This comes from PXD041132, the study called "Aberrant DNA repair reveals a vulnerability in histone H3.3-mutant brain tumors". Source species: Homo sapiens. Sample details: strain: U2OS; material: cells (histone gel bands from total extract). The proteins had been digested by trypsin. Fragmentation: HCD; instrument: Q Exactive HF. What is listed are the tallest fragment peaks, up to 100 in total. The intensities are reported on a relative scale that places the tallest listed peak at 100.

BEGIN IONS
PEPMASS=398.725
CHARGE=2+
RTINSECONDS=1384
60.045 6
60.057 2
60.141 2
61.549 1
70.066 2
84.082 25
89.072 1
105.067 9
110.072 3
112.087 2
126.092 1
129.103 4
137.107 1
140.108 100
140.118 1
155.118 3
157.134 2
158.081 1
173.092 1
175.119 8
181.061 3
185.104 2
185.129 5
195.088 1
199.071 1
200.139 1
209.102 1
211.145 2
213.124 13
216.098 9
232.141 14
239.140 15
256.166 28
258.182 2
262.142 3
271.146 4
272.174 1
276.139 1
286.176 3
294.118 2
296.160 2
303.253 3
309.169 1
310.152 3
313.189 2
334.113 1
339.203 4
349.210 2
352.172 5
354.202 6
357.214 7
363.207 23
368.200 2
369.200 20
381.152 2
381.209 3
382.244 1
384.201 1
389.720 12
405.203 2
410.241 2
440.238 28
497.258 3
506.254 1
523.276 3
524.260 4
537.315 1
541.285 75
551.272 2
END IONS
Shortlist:
  AK(prop)TAHGR: probable, 90%
Molecular formula: C33H57N13O10
Calculated monoisotopic mass: 795.4351 Da
Matched intensity: 54%
Bonds covered: 6 of 6
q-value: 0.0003
Organism: Homo sapiens
Observed mass: 795.435 Da
Order not shown by the fragments: none
Ion assignments:
541.285 → y5
256.166 → b2
440.238 → y4
363.207 → y6++
369.200 → y3
239.140 → b2-NH3
232.141 → y2
389.720 → prec-H2O++
175.119 → y1
357.214 → b3
354.202 → y6-H2O++
352.172 → y3-NH3
271.146 → y5++
524.260 → y5-NH3
339.203 → b3-H2O
262.142 → y5-H2O++
523.276 → y5-H2O
110.072 → imm(H)
310.152 → internal-TAH
286.176 → internal-K(prop)T
258.182 → internal-K(prop)T-CO
410.241 → b4-H2O
112.087 → imm(R-NH3)
209.102 → internal-AH
173.092 → internal-TA
195.088 → internal-HG